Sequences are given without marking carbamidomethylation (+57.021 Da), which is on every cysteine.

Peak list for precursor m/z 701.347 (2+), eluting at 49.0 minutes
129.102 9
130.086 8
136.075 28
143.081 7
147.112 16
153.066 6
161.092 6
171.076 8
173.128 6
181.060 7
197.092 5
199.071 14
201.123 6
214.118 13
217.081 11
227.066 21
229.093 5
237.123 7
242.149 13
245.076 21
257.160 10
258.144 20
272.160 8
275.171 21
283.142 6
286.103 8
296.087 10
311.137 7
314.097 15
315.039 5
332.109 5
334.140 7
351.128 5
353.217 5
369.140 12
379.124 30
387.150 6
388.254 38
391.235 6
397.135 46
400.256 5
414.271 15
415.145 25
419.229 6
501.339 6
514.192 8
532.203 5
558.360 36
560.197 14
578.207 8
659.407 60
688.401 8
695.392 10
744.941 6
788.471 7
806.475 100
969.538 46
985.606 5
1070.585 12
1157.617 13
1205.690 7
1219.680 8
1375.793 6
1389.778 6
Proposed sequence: EDSTYFTGILQK - very strong, 99%
PTMs: none
Chemical formula: C63H96N14O22
Calculated mass: 1400.6824 Da
Intensity explained: 63%
Protein: Reticulon-1 (RTN1, Q16799)
Organism: Homo sapiens
Precursor neutral mass: 1400.679 Da
Marked peaks: 147.112 [y1], 275.171 [y2], 388.254 [y3], 501.339 [y4], 558.360 [y5], 659.407 [y6], 806.475 [y7], 969.538 [y8], 1070.585 [y9], 1157.617 [y10], 245.076 [b2], 332.109 [b3], 129.102 [y1-H2O], 130.086 [y1-NH3], 257.160 [y2-H2O], 258.144 [y2-NH3], 788.471 [y7-H2O], 227.066 [b2-H2O], 314.097 [b3-H2O], 415.145 [b4-H2O], 578.207 [b5-H2O], 217.081 [a2], 242.149 [internal LQ], 272.160 [internal TGI], 283.142 [internal YF-CO], 311.137 [internal YF], 419.229 [internal FTGI], 136.075 [Imm-Y]

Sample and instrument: The sample was sourced from Homo sapiens. Ions fragmented via HCD.